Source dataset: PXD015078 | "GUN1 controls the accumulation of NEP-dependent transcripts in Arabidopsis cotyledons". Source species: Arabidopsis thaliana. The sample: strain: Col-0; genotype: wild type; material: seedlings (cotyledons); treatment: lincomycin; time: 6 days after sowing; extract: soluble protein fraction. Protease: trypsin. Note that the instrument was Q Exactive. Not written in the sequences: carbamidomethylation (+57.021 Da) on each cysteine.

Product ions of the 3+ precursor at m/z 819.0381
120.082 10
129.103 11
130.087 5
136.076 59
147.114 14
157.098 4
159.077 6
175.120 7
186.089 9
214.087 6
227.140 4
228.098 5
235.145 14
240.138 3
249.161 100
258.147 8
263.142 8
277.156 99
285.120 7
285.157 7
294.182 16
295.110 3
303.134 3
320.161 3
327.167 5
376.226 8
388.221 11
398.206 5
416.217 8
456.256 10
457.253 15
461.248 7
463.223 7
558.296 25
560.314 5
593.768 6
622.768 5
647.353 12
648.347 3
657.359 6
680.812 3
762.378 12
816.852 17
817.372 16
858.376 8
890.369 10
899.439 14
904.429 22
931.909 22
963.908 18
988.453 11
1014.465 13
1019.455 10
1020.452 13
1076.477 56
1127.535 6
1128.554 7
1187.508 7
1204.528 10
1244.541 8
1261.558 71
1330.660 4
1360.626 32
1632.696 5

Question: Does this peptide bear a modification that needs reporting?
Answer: Yes, it has oxidation on M8.

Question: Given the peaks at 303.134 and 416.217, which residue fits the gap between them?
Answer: The residue mass of leucine or isoleucine (L/I) is 113.084, which matches the gap of 113.083.

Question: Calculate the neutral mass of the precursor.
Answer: 2454.092 Da [(m/z − 1.00728) × 3].

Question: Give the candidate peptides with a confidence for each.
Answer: ASSGLIFM(ox)SCEELDHDSVSQAR
Certainty: confident

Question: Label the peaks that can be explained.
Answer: 175.120 [y1], 461.248 [y4], 560.314 [y5], 647.353 [y6], 762.378 [y7], 899.439 [y8], 1014.465 [y9], 1127.535 [y10], 1632.696 [y14], 816.852 [y14 2+], 890.369 [y15 2+], 963.908 [y16 2+], 1020.452 [y17 2+], 159.077 [b2], 303.134 [b4], 416.217 [b5], 858.376 [y15-CH4SO 2+], 931.909 [y16-CH4SO 2+], 988.453 [y17-CH4SO 2+], 228.098 [b3-H2O], 285.120 [b4-H2O], 398.206 [b5-H2O], 388.221 [a5], 120.082 [imm. F]

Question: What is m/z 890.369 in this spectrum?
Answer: You are looking at y15 2+ at m/z 890.369, which corresponds to the last 15 residues (MSCEELDHDSVSQAR), charge 2+.

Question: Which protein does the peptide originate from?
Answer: UDP-glycosyltransferase 76C5 (UGT76C5, Q9FI97), residues 206 to 227; it is shared, with other genes numbering 1.